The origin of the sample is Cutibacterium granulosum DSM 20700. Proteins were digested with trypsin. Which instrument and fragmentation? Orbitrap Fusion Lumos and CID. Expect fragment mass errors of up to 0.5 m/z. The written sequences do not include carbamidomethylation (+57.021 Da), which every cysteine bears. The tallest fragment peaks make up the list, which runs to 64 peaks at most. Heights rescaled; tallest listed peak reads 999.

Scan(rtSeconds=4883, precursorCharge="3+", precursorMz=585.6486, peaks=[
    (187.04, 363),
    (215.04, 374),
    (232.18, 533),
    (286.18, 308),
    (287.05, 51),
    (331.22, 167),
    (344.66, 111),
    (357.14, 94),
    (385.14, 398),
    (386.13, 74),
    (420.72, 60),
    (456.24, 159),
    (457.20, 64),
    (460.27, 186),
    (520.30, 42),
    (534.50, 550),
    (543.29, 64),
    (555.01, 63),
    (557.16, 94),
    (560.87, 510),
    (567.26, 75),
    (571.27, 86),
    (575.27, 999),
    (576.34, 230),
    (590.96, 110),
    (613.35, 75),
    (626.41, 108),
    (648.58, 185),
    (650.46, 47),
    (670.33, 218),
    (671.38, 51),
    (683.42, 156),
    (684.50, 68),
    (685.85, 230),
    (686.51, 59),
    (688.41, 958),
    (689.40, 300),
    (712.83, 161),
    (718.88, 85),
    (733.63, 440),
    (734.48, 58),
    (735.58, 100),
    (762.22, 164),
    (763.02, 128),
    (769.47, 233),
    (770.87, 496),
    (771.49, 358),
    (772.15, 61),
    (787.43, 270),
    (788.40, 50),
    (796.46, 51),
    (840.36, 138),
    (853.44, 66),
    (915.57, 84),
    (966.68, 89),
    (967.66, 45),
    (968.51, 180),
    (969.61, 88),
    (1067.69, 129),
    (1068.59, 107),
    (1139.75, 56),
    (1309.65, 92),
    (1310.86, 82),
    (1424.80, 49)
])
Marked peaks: 232.18 y2 +RG, 331.22 y3 +V, 460.27 y4 +E, 575.27 y5 +D, 688.41 y6 +L, 344.66 y6^2+, 787.43 y7 +V, 915.57 y8 +Q, 650.46 y12^2+, 685.85 y13^2+ +A, 735.58 y14^2+ +V, 770.87 y15^2+ +A, 215.04 b2 +DV, 286.18 b3 +A, 456.24 b5 +VA, 571.27 b6 +D, 670.33 b7 +V, 420.72 b9^2+ +VA, 968.51 b10 +Q, 1067.69 b11 +V, 534.50 b11^2+, 590.96 b12^2+ +L, 648.58 b13^2+ +D, 1424.80 b14 +E, 712.83 b14^2+, 187.04 a2, 385.14 b4 or b8^2+, 769.47 b8 or y7-H2O, 840.36 b9 or b16^2+, 457.20 b5 M+1, 576.34 y5 M+1, 689.40 y6 M+1, 788.40 y7 M+1, 969.61 b10 M+1, 1068.59 b11 M+1
Possible identities:
- DVAVADVVAQVLDEVRG, probability 0.99
Monoisotopic mass: 1753.9210 Da | Share of listed intensity explained: 72% | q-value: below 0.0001 | Organism: Cutibacterium granulosum | Observed mass: 1753.924 Da